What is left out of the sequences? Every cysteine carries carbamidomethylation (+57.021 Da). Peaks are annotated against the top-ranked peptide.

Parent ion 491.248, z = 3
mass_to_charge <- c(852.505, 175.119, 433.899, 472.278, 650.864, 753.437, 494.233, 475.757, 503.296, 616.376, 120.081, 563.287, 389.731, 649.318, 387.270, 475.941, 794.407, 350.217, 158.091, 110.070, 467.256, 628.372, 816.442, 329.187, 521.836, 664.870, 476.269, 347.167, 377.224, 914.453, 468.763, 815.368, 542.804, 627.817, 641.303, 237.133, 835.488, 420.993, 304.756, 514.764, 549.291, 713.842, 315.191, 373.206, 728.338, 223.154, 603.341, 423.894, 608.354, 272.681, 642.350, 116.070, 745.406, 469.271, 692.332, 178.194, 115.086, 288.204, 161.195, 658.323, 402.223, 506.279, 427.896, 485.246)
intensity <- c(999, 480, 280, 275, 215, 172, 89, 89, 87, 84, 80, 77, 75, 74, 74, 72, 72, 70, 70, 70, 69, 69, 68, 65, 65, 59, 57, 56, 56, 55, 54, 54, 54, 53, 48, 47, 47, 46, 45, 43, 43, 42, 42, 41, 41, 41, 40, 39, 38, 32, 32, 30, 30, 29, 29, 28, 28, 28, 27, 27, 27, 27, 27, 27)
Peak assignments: 175.12 y1, 347.17 y3, 494.23 y4, 641.30 y5, 728.34 y6, 815.37 y7, 514.76 y9^2, 433.90 y11^3, 329.19 b6^2, 563.29 b10^2, 649.32 b12^2, 158.09 y1-NH3, 485.25 precursor-H2O^3, 120.08 F immonium
Call: GDSR(+28.03)GK(+28.03)SSFFGDR, probability 0.85
Mods: dimethylation on R4 and dimethylation on K6
Explained intensity: 27%
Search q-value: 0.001
Source protein: ATP-dependent RNA helicase DDX3X (Ddx3x, Q62167)
Taxon: Mus musculus
Measured neutral mass: 1470.722 Da

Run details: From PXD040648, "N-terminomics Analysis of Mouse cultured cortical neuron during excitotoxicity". Species sampled: Mus musculus. Conditions of this sample: strain: C57BL/6; material: primary cortical neurons (embryonic, 7 days in vitro); medium: neurobasal medium with B27; extract: N-terminal peptide enrichment (TAILS); fraction: fraction 2. The peptides come from proteins digested with trypsin. Spectra were recorded on LTQ Orbitrap using HCD fragmentation.